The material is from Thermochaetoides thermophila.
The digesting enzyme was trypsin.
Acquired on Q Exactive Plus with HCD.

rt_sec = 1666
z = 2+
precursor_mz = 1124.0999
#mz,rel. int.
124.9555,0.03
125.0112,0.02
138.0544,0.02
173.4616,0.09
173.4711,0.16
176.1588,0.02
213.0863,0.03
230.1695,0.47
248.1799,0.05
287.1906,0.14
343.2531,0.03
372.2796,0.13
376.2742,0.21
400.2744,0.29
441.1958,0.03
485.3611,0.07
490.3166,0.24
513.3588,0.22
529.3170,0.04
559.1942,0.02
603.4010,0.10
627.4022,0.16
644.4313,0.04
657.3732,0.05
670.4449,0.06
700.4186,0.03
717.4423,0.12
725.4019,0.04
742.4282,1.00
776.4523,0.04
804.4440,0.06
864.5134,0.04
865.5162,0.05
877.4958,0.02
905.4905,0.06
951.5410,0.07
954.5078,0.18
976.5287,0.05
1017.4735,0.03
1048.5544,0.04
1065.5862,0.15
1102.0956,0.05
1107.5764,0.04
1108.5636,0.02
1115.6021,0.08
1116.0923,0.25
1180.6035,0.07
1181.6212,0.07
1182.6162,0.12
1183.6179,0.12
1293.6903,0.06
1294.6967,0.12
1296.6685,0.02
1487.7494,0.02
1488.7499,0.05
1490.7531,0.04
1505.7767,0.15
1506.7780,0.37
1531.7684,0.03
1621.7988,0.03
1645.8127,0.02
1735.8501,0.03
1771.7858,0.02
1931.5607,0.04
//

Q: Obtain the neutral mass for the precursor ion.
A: Neutral mass = 2 × (m/z − 1.00728) = 2246.185 Da.

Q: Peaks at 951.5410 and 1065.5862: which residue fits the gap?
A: Here the gap is 114.0452, a match for asparagine (N) with its residue mass of 114.0429.

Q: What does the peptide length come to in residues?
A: Peptide length = 16 residues.

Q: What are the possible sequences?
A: (tmt)-GLINDPDIDNSFNINK(tmt) (99%)

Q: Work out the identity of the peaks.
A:
  213.0863 internal DP
  230.1695 tag ion
  287.1906 b1
  372.2796 a2
  376.2742 y1
  400.2744 b2
  441.1958 internal DPDI
  485.3611 a3
  490.3166 y2
  513.3588 b3
  603.4010 y3
  627.4022 b4
  700.4186 y4-17
  717.4423 y4
  725.4019 b5-17
  742.4282 b5
  864.5134 y5
  951.5410 y6
  954.5078 b7
  1048.5544 y7-17
  1065.5862 y7
  1180.6035 y8
  1182.6162 b9
  1183.6179 b9+i
  1293.6903 y9
  1296.6685 b10
  1488.7499 y11-17
  1505.7767 y11

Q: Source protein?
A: Phospho-2-dehydro-3-deoxyheptonate aldolase (CTHT_0059500, G0SES1, Chaetomium thermophilum), residues 120 to 135.

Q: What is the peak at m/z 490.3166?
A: The m/z 490.3166 peak is y2, meaning the last 2 residues (NK), charge 1+.

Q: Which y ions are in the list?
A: y1, y2, y3, y4, y5, y6, y7, y8, y9 and y11.

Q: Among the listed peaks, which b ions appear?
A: b1, b2, b3, b4, b5, b7, b9 and b10.